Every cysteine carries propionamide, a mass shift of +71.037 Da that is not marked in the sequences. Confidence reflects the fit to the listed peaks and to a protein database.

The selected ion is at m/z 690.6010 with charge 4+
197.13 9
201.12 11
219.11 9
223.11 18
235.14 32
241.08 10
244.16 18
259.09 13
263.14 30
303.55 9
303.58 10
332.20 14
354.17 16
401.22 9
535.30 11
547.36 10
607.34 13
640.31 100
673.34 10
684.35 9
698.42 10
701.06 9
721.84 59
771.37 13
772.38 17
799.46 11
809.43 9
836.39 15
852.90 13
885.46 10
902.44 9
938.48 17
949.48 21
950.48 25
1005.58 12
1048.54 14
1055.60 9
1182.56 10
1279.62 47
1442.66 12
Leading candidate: EEIFGPVLAVYVYPDEEYKETLR
Est. probability: 90%
Other possibilities: none
Monoisotopic mass: 2758.3742 Da; Intensity explained: 61%; Source protein: Delta-1-pyrroline-5-carboxylate dehydrogenase, mitochondrial (ALDH4A1, A7YWE4); Position in protein: 446-468; Organism: Bos taurus
Ion assignments: y7 at 938.48 | y9 at 1182.56 | y10 at 1279.62 | y10^2+ at 640.31 | y11 at 1442.66 | y11^2+ at 721.84 | y12^2+ at 771.37 | y13^2+ at 852.90 | y14^2+ at 902.44 | b2 at 259.09 | b7 at 772.38 | b8 at 885.46 | b2-H2O at 241.08 | b3-H2O at 354.17 | internal PV at 197.13 | internal VY-CO at 235.14 | internal VY at 263.14 | internal FGPV at 401.22

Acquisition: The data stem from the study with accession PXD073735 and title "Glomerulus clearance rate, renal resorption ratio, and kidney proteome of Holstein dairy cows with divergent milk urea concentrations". In terms of species, the sample is from Bos taurus. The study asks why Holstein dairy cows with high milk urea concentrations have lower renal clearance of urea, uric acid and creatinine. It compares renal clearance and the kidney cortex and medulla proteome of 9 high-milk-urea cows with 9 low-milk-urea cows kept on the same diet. Sample details: strain: German Holstein; material: kidney cortex and medulla; medium: total mixed ration, 15% crude protein. Digested with trypsin. The spectra were recorded on Q Exactive HF.